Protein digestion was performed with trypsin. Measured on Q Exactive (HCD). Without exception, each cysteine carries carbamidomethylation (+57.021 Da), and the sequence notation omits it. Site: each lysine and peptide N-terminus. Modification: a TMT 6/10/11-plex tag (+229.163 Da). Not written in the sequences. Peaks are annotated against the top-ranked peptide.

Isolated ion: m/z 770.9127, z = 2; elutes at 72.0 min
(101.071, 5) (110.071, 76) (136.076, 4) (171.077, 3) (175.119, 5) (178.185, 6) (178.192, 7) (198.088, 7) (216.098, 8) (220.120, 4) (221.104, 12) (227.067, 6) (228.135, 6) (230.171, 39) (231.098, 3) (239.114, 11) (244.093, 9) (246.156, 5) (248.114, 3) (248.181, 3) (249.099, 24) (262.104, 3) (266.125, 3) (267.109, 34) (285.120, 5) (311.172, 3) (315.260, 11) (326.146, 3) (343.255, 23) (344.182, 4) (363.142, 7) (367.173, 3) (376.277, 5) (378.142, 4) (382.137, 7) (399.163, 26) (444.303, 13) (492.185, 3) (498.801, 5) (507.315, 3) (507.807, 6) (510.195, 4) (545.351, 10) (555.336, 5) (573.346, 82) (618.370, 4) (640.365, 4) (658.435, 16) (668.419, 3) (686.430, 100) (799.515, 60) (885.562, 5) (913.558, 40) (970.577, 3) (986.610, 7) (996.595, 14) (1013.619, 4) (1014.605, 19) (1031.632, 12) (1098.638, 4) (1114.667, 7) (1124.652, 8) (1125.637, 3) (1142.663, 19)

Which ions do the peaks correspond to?
262.104 y(2)
399.163 y(3)
343.255 b(1)
444.303 b(2)
573.346 b(3)
686.430 b(4)
799.515 b(5)
913.558 b(6)
1014.605 b(7)
1142.663 b(8)
640.365 b(9)++
244.093 y(2)-H2O
382.137 y(3)-NH3
510.195 y(4)-NH3
555.336 b(3)-H2O
668.419 b(4)-H2O
996.595 b(7)-H2O
1124.652 b(8)-H2O
1125.637 b(8)-NH3
315.260 a(1)
545.351 a(3)
658.435 a(4)
885.562 a(6)
986.610 a(7)
1114.667 a(8)
198.088 internal NT-H2O
216.098 internal NT
228.135 internal IN
231.098 internal TE
239.114 internal HE-CO
249.099 internal HE-H2O
266.125 internal QH
267.109 internal HE
344.182 internal TEI
367.173 internal TQH
101.071 imm Q
110.071 imm H
230.171 cleaved tag

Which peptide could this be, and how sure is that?
LTEIINTQHEN
Reliability: very high

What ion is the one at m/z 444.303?
The annotation at m/z 444.303 is b(2), which stands for the first 2 residues (LT), charge 1+.